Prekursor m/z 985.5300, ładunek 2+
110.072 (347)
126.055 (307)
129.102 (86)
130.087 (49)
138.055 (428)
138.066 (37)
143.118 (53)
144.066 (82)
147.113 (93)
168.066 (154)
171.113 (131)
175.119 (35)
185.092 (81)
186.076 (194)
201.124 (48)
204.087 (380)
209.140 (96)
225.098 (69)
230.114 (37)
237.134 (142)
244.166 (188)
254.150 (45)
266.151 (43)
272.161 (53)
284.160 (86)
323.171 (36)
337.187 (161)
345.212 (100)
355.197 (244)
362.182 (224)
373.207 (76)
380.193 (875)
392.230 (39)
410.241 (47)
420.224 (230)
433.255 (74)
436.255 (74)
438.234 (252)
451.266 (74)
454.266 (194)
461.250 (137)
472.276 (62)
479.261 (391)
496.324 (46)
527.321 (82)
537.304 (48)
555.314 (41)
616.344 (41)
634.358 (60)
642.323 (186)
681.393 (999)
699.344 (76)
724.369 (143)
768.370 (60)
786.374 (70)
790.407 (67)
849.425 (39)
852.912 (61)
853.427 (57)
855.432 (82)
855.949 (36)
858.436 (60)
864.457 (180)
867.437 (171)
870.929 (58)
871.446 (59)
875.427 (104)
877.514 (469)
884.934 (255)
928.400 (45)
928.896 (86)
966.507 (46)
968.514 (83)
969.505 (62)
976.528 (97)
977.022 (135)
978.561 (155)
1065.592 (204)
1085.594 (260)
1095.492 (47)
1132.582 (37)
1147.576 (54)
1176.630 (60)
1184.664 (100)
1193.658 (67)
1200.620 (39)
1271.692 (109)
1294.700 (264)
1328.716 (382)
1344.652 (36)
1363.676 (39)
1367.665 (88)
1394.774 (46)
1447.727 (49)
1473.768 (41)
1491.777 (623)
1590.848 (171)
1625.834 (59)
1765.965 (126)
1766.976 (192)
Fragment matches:
| m/z | ion |
|---|---|
| 147.113 | y1 +K |
| 345.212 | y3 +PT |
| 616.344 | y5 +RD |
| 790.407 | y7 +SS |
| 1085.594 | y10 +VPV |
| 1184.664 | y11 +V |
| 1271.692 | y12 +S |
| 1328.716 | y13 +G |
| 1491.777 | y14 +Y |
| 1590.848 | y15 +V |
| 864.457 | y16^2 +H |
| 380.193 | b3 +ELH |
| 479.261 | b4 +V |
| 642.323 | b5 +Y |
| 699.344 | b6 +G |
| 786.374 | b7 +S |
| 1625.834 | b15 |
| 129.102 | y1-18 |
| 130.087 | y1-17 |
| 968.514 | y9-18 |
| 969.505 | y9-17 |
| 1473.768 | y14-18 |
| 855.949 | y16-17^2 |
| 362.182 | b3-18 |
| 461.250 | b4-18 |
| 768.370 | b7-18 |
| 867.437 | b8-18 |
| 966.507 | b9-18 |
| 853.427 | b16-17^2 |
| 451.266 | a4 |
| 266.151 | int(PVS-18) |
| 284.160 | int(PVS) |
| 110.072 | immonium H |
Interpretation: ELHVYGSVVPVSSRDPTK
Confidence: 0.90
Runners-up: none close
PTMs: none
Calculated mass: 1969.0269 Da
Precursor mass error: +9.4 ppm
Share of listed intensity explained: 39%
Species: Homo sapiens
Precursor neutral mass: 1969.045 Da
Residues the ladder does not order: E1-L2, V9-V11, R14-D15, P16-T17

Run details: The biological material was derived from Homo sapiens. Recorded for this sample: strain: HEK293; material: cells; extract: total proteome; method: SILAC labelling; fraction: 10. The proteins underwent trypsin digestion. Which fragmentation method? HCD.